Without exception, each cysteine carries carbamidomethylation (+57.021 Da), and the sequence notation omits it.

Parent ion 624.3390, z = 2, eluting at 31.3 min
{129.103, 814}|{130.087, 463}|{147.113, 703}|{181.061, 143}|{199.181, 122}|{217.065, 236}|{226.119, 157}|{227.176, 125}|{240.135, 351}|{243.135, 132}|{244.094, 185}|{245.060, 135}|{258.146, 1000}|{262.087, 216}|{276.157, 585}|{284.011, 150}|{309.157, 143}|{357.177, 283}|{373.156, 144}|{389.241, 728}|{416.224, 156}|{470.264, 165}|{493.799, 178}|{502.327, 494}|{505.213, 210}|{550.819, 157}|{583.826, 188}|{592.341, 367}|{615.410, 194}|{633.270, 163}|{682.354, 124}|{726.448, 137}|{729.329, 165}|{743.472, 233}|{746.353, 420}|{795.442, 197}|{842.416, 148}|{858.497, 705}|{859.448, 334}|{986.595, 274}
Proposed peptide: M[Oxidation]NKDQILLEK, 0.99
Modifications: oxidation on M1
Molecular formula: C53H94N14O18S
Calculated monoisotopic mass: 1246.6591 Da
Mass error: +3.5 ppm
From protein: Septin-2 (SEPTIN2, Q15019)
Residues: 316-325
Assigned peaks: 129.103 (y1-H2O+) | 130.087 (y1-NH3+) | 147.113 (y1+) | 199.181 (internal IL-CO) | 227.176 (internal IL) | 243.135 (internal LE) | 244.094 (internal DQ) | 245.060 (b2-NH3+) | 258.146 (y2-H2O+) | 262.087 (b2+) | 276.157 (y2+) | 357.177 (internal DQI) | 373.156 (b3-NH3+) | 389.241 (y3+) | 470.264 (internal DQIL) | 493.799 (y8++) | 502.327 (y4+) | 505.213 (b4+) | 550.819 (y9++) | 592.341 (prec-CH4SO++) | 615.410 (y5+) | 633.270 (b5+) | 682.354 (b6-CH4SO+) | 726.448 (y6-NH3+) | 729.329 (b6-NH3+) | 743.472 (y6+) | 746.353 (b6+) | 795.442 (b7-CH4SO+) | 842.416 (b7-NH3+) | 858.497 (y7+) | 986.595 (y8+)

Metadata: The sample material stems from Homo sapiens. The experiment used HCD for fragmentation.